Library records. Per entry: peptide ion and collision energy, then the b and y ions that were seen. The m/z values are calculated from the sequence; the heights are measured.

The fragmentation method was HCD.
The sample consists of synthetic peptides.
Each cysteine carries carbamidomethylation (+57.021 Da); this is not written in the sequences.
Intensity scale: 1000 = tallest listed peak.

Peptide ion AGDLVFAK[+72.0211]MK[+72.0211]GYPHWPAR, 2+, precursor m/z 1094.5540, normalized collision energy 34
(129.066 33) "b2"
(175.119 322) "y1"
(244.093 444) "b3"
(343.209 730) "y3"
(357.177 346) "b4"
(456.245 133) "b5"
(529.288 331) "y4"
(592.304 39) "y9(2+)"
(603.314 84) "b6"
(603.315 84) "b10(2+)"
(666.347 84) "y5"
(674.351 80) "b7"
(713.358 39) "b12(2+)"
(757.882 36) "y11(2+)"
(763.400 1000) "y6"
(793.401 36) "y12(2+)"
(866.935 62) "y13(2+)"
(874.467 73) "b8"
(926.463 183) "y7"
(983.485 737) "y8"
(1005.507 43) "b9"
(1183.601 601) "y9"
(1314.641 678) "y10"
(1514.757 511) "y11"
(1585.794 588) "y12"
(1732.863 620) "y13"
(1831.931 59) "y14"

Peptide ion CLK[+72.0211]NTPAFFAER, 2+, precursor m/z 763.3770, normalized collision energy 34
(175.119 731) "y1"
(304.162 71) "y2"
(375.199 167) "y3"
(474.238 88) "b3"
(502.747 684) "b8(2+)"
(522.267 511) "y4"
(669.336 159) "y5"
(689.329 208) "b5"
(837.425 1000) "y7"
(938.473 286) "y8"
(1052.516 588) "y9"
(1252.632 272) "y10"

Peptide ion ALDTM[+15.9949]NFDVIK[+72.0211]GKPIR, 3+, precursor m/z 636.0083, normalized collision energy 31
(175.119 906) "y1"
(185.128 731) "b2"
(193.132 34) "y3(2+)"
(288.203 90) "y2"
(300.155 193) "b3"
(385.256 1000) "y3"
(385.748 217) "y6(2+)"
(401.203 17) "b4"
(442.290 37) "y7(2+)"
(491.824 285) "y8(2+)"
(513.351 33) "y4"
(549.338 345) "y9(2+)"
(570.372 509) "y5"
(622.872 372) "y10(2+)"
(662.281 13) "b6"
(679.893 452) "y11(2+)"
(753.411 243) "y12(2+)"
(770.488 642) "y6"
(803.935 39) "y13(2+)"
(809.350 122) "b7"
(861.448 755) "y14(2+)"
(883.572 294) "y7"
(982.641 174) "y8"
(1097.668 412) "y9"
(1244.736 102) "y10"
(1521.762 20) "b13"